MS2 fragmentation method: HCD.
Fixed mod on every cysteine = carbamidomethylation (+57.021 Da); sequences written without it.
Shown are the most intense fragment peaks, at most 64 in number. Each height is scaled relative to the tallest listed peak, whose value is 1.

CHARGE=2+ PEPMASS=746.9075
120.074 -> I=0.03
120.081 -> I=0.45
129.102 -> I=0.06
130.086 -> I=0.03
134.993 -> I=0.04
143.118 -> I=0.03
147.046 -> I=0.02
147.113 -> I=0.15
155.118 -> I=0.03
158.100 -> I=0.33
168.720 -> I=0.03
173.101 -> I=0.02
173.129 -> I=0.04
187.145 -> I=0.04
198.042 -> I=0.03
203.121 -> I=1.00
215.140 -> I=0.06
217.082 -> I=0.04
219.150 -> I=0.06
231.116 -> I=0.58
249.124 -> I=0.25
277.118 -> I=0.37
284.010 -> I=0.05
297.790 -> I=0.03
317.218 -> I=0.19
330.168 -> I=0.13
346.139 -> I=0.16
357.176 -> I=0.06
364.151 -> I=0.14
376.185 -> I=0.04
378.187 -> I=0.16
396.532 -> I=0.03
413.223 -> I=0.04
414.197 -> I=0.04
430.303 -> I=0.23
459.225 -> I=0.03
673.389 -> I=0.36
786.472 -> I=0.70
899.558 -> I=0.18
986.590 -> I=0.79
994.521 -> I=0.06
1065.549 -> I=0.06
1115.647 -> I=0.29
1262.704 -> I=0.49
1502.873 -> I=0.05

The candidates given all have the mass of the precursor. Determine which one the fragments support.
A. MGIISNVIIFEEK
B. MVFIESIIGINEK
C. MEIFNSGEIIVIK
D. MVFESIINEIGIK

Answer: D
A count of matched b and y ions gives 1 for A, 7 for B, 1 for C and 10 for D.

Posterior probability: 99%
Annotation: 203.121 [a2]; 986.590 [y9]; 786.472 [y7]; 231.116 [b2]; 1262.704 [y11]; 120.081 [imm. F]; 277.118 [int. FE]; 673.389 [y6]; 249.124 [int. FE-CO]; 430.303 [y4]; 317.218 [y3]; 899.558 [y8]; 346.139 [int. FES-H2O]; 378.187 [b3]; 147.113 [y1]; 364.151 [int. FES]; 330.168 [int. ESI]; 357.176 [int. INE]; 129.102 [y1-H2O]; 414.197 [int. NEIG]; 376.185 [int. VFE]; 217.082 [int. ES]; 130.086 [y1-NH3]